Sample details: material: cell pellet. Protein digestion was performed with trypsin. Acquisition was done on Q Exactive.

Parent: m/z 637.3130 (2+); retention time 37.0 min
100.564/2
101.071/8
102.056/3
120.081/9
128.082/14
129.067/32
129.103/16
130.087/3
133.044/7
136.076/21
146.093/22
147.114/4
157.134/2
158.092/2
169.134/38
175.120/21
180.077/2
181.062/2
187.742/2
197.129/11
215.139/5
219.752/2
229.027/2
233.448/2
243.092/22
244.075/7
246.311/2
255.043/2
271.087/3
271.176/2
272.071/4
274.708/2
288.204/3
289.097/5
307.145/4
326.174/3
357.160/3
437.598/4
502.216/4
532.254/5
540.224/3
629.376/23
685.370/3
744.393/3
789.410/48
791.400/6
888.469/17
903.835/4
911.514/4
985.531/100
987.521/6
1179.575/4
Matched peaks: 175.12 y1, 288.20 y2, 629.38 y6, 789.41 y7, 888.47 y8, 985.53 y9, 289.10 b2, 158.09 y1-NH3, 271.18 y2-NH3, 271.09 b2-H2O, 272.07 b2-NH3, 101.07 a1, 169.13 PV-CO internal, 197.13 PV internal, 357.16 C(cam)PV internal, 133.04 Imm-C(cam)
Sequence: QC(cam)PVC(cam)GGNLLR
How sure: 0.99
Modified residues: carbamidomethylation on C2 and carbamidomethylation on C5 | Calculated mass: 1272.6067 Da | Precursor error: +3.7 ppm | Matched intensity: 56% | Bond coverage: 6 of 10 | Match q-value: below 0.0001 | Order not shown by the fragments: Q1-C2, G6-L9